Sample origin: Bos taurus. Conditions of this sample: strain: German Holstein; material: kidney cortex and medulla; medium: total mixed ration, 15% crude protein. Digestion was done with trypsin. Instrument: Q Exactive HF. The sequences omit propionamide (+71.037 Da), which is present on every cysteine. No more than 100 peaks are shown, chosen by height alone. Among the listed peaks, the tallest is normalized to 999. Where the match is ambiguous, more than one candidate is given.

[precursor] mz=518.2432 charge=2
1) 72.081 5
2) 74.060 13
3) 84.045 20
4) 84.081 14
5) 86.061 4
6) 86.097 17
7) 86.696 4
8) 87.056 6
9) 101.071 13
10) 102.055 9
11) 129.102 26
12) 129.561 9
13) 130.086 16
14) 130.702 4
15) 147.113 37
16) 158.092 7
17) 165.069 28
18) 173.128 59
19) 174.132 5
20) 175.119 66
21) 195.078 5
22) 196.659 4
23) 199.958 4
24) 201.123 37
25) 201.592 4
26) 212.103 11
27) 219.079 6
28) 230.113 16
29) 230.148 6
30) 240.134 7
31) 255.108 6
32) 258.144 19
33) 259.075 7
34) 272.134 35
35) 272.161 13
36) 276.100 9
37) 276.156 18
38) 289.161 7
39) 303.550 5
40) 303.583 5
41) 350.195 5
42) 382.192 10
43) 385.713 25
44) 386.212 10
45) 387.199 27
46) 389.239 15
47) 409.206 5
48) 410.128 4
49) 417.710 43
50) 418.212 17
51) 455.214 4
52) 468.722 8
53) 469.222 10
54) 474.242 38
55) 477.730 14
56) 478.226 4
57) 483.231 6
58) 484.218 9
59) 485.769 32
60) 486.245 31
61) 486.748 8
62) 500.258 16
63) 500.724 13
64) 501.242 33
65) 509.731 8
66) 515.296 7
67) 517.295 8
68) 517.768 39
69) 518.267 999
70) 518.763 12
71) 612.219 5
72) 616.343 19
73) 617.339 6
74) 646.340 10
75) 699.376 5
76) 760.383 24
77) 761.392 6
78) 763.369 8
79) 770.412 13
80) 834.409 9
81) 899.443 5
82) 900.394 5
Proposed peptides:
  M[Oxidation]QNEQLEK (secure, 99%)
PTMs: oxidation on M1 | Elemental formula: C41H70N12O17S | Cleavages seen: 5 of 7 | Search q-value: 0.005 | Protein match: Nucleoprotein TPR (TPR, A0AAA9T4R9) | Protein's organism: Bos taurus
Annotation: Imm-E-H2O at 84.05, Imm-K-NH3 at 84.08, Imm-L/I at 86.10, Imm-N at 87.06, Imm-Q at 101.07, Imm-E at 102.06, y1-H2O+ at 129.10, y1-NH3+ at 130.09, y1+ at 147.11, b2-CH4SO+ at 212.10, y2-H2O+ at 258.14, b2-NH3+ at 259.08, b2+ at 276.10, y2+ at 276.16, y3+ at 389.24, p-CH4SO++ at 486.25, p-CH4SO++ iso1 at 486.75, p-NH3++ at 509.73, y5+ at 646.34, y6+ at 760.38, y6+ iso1 at 761.39